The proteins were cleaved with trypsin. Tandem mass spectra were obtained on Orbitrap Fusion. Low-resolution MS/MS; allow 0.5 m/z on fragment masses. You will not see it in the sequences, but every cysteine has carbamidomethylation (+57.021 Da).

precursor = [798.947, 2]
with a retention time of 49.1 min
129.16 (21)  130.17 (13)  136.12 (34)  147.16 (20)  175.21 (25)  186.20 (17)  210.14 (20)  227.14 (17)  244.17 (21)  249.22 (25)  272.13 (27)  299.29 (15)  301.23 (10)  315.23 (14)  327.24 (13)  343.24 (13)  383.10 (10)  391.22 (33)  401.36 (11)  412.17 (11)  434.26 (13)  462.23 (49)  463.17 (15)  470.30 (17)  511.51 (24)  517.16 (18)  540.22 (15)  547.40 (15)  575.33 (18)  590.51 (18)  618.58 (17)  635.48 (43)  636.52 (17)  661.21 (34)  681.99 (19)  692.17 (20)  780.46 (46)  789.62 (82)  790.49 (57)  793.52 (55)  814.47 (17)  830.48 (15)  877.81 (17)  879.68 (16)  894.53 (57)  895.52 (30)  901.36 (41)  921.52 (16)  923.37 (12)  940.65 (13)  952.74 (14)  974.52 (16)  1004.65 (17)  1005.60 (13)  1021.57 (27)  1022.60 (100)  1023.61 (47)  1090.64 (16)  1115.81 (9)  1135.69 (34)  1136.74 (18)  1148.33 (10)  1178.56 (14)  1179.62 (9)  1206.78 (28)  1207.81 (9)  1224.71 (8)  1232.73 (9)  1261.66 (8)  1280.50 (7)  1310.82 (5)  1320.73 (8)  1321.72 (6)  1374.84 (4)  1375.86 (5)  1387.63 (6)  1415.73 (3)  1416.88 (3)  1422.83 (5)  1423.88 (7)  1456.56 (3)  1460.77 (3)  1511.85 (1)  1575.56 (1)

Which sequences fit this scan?
YLNAIQTSAPHLLR 99%

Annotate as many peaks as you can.
y1: 175.21
a2: 249.22
b3: 391.22
y3: 401.36
a4: 434.26
b4: 462.23
b4 isotope: 463.17
a5: 547.40
b5: 575.33
y5: 635.48
y5 isotope: 636.52
y12++: 661.21
precursor-H2O++: 789.62
y7: 793.52
y8: 894.53
y8 isotope: 895.52
y9: 1022.60
y9 isotope: 1023.61
y10: 1135.69
y10 isotope: 1136.74
b11-H2O: 1178.56
y11: 1206.78
y11 isotope: 1207.81
y12: 1320.73
y12 isotope: 1321.72
y13-H2O: 1415.73
y13-NH3: 1416.88
b13: 1422.83